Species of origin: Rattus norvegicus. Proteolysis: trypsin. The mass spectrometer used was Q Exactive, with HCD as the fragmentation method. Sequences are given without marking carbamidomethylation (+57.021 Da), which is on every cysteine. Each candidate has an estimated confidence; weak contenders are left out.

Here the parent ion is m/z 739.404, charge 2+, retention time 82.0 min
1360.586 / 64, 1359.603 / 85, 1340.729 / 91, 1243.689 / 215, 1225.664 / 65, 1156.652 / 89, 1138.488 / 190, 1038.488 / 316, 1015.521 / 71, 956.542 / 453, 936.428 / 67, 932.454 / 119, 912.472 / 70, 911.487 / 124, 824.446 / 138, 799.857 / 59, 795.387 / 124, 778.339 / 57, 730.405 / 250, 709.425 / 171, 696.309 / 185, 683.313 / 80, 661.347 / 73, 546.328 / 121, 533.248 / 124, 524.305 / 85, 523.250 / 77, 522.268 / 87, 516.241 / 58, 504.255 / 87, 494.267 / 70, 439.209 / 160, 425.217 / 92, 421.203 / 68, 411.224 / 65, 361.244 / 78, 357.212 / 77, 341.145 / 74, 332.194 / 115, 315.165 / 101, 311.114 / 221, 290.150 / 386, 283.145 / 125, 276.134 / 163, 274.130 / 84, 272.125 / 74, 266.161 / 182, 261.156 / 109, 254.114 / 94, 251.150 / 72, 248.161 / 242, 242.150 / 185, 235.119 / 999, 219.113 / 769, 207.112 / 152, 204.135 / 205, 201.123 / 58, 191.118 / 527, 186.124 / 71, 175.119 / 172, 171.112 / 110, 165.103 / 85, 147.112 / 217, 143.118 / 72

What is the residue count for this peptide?
A total of 14 residues.

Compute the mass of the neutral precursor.
1476.793 Da, which is the difference m/z − 1.00728 multiplied by 2.

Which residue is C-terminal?
Residue: lysine (K).

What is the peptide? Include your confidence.
HPSSLPVVDTLQGK
Confidence in the match: almost certain
Close rivals: -

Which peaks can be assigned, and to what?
{"147.112": "y1 +K", "204.135": "y2 +G", "332.194": "y3 +Q", "546.328": "y5 +TL", "661.347": "y6 +D", "956.542": "y9 +PVV", "1156.652": "y11 +SL", "1243.689": "y12 +S", "1340.729": "y13 +P", "235.119": "b2 +HP", "522.268": "b5 +SSL", "186.124": "y2-H2O", "315.165": "y3-NH3", "504.255": "b5-H2O", "1015.521": "b10-H2O", "730.405": "parent-H2O^2", "254.114": "int(PSS-H2O)", "272.125": "int(PSS)", "411.224": "int(PVVD)"}